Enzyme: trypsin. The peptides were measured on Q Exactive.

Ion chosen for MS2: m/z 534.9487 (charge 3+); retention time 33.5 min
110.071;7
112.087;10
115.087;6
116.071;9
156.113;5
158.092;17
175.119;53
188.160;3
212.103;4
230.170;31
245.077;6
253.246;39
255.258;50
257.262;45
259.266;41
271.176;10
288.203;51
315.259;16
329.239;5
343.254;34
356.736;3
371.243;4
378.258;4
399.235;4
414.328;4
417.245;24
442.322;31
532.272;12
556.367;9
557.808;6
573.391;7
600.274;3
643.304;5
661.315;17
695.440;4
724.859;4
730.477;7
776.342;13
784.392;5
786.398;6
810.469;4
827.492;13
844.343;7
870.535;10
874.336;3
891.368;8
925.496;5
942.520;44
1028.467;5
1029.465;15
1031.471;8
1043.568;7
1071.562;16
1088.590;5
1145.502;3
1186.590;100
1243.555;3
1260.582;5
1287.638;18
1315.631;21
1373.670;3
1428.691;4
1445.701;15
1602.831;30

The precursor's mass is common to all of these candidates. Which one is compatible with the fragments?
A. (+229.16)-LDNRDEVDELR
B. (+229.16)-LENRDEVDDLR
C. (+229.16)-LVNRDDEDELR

Answer: C
b and y ions matched: 10 for A, 6 for B and 17 for C.

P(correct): 99%
Ion assignments:
- imm. R-NH3, 112.087
- y_1-NH3, 158.092
- y_1, 175.119
- tag ion, 230.170
- internal DE, 245.077
- y_2-NH3, 271.176
- y_2, 288.203
- a_1, 315.259
- b_1, 343.254
- b_4^2, 356.736
- y_3-H2O, 399.235
- a_2, 414.328
- y_3, 417.245
- b_2, 442.322
- y_4, 532.272
- b_3, 556.367
- y_5-H2O, 643.304
- y_5, 661.315
- b_4-NH3, 695.440
- y_6, 776.342
- b_5-NH3, 810.469
- b_5, 827.492
- y_7-NH3, 874.336
- y_7, 891.368
- b_6-NH3, 925.496
- b_6, 942.520
- y_8-H2O, 1029.465
- a_7, 1043.568
- b_7, 1071.562
- b_8, 1186.590
- y_10-NH3, 1243.555
- y_10, 1260.582
- a_9, 1287.638
- b_9, 1315.631
- prec, 1602.831